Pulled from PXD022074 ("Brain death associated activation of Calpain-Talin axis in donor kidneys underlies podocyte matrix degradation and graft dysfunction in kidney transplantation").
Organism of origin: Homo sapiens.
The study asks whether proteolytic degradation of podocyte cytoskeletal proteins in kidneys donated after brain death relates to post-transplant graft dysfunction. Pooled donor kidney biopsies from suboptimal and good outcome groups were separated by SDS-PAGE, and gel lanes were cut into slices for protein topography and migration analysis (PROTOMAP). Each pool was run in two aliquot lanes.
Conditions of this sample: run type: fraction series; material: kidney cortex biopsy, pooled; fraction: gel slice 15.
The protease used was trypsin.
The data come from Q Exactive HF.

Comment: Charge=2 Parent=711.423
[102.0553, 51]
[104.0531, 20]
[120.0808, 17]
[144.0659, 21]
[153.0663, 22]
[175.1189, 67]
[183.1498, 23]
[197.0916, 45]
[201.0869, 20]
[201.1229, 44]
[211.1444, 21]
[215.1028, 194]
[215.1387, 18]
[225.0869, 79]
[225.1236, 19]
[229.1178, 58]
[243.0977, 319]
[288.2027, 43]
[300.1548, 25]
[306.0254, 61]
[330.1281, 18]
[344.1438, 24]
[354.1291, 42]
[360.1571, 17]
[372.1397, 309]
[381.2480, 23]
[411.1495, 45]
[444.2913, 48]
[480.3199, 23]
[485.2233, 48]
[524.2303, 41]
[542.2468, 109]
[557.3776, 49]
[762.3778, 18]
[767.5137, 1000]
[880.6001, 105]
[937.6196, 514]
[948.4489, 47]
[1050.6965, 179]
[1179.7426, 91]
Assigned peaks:
175.12,y1+
288.20,y2+
444.29,y4+
557.38,y5+
767.51,y7+
880.60,y8+
937.62,y9+
1050.70,y10+
1179.74,y11+
243.10,b2+
372.14,b3+
485.22,b4+
542.25,b5+
225.09,b2-H2O+
354.13,b3-H2O+
524.23,b5-H2O+
215.10,a2+
344.14,a3+
183.15,int(LP-CO)
211.14,int(LP)
300.15,int(ELG)
381.25,int(LGLP)
480.32,int(PILGV)
102.06,Imm-E
Suggested sequence: [+42.0106]-AEELGLPILGVLR
How sure: 75%